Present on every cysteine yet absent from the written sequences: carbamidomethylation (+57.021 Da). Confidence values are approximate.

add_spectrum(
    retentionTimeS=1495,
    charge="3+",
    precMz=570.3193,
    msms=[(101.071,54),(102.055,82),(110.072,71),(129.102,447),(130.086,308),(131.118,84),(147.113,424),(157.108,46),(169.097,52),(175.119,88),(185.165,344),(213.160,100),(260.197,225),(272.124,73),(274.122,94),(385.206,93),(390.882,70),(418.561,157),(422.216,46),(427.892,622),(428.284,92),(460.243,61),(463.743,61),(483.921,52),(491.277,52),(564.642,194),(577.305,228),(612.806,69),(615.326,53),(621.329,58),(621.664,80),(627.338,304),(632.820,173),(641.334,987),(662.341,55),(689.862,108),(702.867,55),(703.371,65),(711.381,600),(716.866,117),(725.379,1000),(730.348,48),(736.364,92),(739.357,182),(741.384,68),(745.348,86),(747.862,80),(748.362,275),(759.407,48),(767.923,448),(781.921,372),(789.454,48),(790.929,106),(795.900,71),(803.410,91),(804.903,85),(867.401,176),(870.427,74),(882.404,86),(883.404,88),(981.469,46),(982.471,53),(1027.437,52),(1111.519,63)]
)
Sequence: RMPTRFHINQPALK - 0.99
Modifications: none
Chemical formula: C76H125N25O18S
Theoretical neutral mass: 1707.9355 Da
Error: +0.3 ppm
Intensity explained: 51%
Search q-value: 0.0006
Measured neutral mass: 1707.936 Da
Annotated peaks:
* 101.071 = immonium Q
* 110.072 = immonium H
* 129.102 = y1-H2O
* 130.086 = y1-NH3
* 147.113 = y1
* 169.097 = int(PA)
* 260.197 = y2
* 385.206 = b3
* 428.284 = y4
* 463.743 = b7²⁺
* 564.642 = precursor-NH3³⁺
* 577.305 = b9²⁺
* 632.820 = b10-NH3²⁺
* 641.334 = b10²⁺
* 689.862 = b11²⁺
* 716.866 = b12-NH3²⁺
* 725.379 = b12²⁺
* 767.923 = y13-H2O²⁺
* 781.921 = b13²⁺

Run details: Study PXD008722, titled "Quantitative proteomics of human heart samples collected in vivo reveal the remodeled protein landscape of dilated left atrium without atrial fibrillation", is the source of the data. Taxonomy: Homo sapiens. Conditions of this sample: material: right atrium biopsy; clinical group: mitral valve regurgitation; fraction: 7. Proteolysis was carried out with trypsin. Precursors were fragmented using HCD; instrument: Q Exactive.